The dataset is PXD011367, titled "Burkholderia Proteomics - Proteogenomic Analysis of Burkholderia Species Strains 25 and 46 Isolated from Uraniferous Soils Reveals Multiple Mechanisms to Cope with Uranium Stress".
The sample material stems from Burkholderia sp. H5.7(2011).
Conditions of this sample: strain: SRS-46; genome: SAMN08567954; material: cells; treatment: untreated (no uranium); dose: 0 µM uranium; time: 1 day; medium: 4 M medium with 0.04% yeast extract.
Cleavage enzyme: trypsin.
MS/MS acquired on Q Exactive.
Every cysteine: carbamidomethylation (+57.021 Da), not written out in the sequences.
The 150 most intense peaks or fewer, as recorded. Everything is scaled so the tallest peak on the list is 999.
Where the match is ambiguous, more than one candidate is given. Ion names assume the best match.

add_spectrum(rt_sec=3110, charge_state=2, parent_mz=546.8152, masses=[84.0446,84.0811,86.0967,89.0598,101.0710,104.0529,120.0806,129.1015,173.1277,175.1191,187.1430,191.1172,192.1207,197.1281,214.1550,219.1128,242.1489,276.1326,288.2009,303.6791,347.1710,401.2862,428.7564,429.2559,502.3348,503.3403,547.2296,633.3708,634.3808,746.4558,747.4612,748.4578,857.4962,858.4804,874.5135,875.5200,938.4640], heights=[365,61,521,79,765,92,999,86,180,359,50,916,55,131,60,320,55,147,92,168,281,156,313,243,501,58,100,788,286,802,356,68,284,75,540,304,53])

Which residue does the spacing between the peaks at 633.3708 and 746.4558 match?
That is a gap of 113.0850, so it matches leucine or isoleucine (L/I) (residue mass 113.0841).

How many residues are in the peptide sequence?
Peptide length = 9 residues.

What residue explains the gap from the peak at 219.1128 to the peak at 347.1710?
A residue mass of 128.0586, that of glutamine (Q), matches the observed gap of 128.0582.

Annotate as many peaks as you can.
* 175.12 = y1 +R
* 288.20 = y2 +L
* 401.29 = y3 +L
* 502.33 = y4 +T
* 633.37 = y5 +M
* 746.46 = y6 +L
* 874.51 = y7 +Q
* 219.11 = b2 +AF
* 347.17 = b3 +Q
* 857.50 = y7-NH3
* 428.76 = y7-H2O^2+
* 191.12 = a2
* 214.16 = internal QL-CO
* 242.15 = internal QL
* 276.13 = internal FQ
* 84.04 = immonium Q-NH3
* 86.10 = immonium L/I
* 101.07 = immonium Q
* 104.05 = immonium M
* 120.08 = immonium F
* 192.12 = a2 isotope
* 429.26 = y7-H2O^2+ isotope
* 503.34 = y4 isotope
* 747.46 = y6 isotope
* 748.46 = y6 2nd isotope
* 875.52 = y7 isotope

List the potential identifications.
AFQLMTLLR (confidence 99%)